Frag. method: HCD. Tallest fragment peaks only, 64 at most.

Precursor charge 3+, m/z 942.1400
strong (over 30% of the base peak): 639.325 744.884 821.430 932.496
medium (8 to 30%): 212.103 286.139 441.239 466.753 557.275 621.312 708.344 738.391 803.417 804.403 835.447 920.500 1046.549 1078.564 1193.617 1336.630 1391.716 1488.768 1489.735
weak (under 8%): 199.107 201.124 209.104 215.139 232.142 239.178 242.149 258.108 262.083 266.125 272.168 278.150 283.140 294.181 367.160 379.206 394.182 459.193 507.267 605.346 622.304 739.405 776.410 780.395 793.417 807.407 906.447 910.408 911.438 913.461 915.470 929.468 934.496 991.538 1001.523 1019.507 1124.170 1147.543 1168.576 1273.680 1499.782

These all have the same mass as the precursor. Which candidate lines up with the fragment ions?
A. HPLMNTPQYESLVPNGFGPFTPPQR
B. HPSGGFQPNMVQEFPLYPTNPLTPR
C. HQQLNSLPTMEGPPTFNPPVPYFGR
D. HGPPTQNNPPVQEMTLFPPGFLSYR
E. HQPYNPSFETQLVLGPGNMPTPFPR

C = HQQLNSLPTMEGPPTFNPPVPYFGR.

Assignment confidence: 99%
Explained peaks: 232.142 = y2, 379.206 = y3, 639.325 = y5, 738.391 = y6, 835.447 = y7, 932.496 = y8, 466.753 = y8(2+), 1046.549 = y9, 1193.617 = y10, 1391.716 = y12, 1488.768 = y13, 744.884 = y13(2+), 266.125 = b2, 394.182 = b3, 507.267 = b4, 621.312 = b5, 708.344 = b6, 821.430 = b7, 1336.630 = b12, 622.304 = y5-17, 915.470 = y8-17, 803.417 = b7-18, 804.403 = b7-17, 1001.523 = b9-18, 199.107 = int(PT), 201.124 = int(SL), 212.103 = int(NP), 242.149 = int(QL), 294.181 = int(PPV), 459.193 = int(PTME), 557.275 = int(PPTFN)